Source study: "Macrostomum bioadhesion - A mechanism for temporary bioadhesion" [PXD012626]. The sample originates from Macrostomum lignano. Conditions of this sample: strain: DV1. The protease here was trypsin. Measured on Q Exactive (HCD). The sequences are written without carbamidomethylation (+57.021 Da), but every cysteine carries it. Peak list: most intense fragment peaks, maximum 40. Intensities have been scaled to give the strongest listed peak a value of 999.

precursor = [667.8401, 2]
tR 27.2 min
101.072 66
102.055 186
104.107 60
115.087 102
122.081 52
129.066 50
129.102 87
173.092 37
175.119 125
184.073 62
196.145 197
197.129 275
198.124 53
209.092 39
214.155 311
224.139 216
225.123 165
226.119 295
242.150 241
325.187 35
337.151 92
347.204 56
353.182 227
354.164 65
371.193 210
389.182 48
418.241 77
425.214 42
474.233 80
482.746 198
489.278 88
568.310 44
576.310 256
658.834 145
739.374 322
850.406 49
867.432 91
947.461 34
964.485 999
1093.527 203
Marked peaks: y1 +R = 175.12, y3 +AT = 347.20, y4 +A = 418.24, y5 +A = 489.28, y6 +S = 576.31, y7 +Y = 739.37, y8 +Q = 867.43, y9 +P = 964.49, y9²⁺ = 482.75, y10 +E = 1093.53, b2 +QL = 242.15, b3 +E = 371.19, y8-NH3 = 850.41, y8-H2O²⁺ = 425.21, y9-NH3 = 947.46, y9-NH3²⁺ = 474.23, b2-H2O = 224.14, b2-NH3 = 225.12, b3-H2O = 353.18, b3-NH3 = 354.16, a1 = 101.07, a2 = 214.16, precursor-H2O²⁺ = 658.83, int AT = 173.09, int PQ-CO = 198.12, int PQ = 226.12, int PQY = 389.18, E immonium = 102.06
Possible peptides:
1. QLEPQYSAAATR, 99%
Modified residues: none; Molecular formula: C57H91N17O20; Calculated mass: 1333.6626 Da; Precursor error: +2.3 ppm; Intensity explained: 82%; Bond coverage: 9 of 11; Order not shown by the fragments: Q1-L2, A10-T11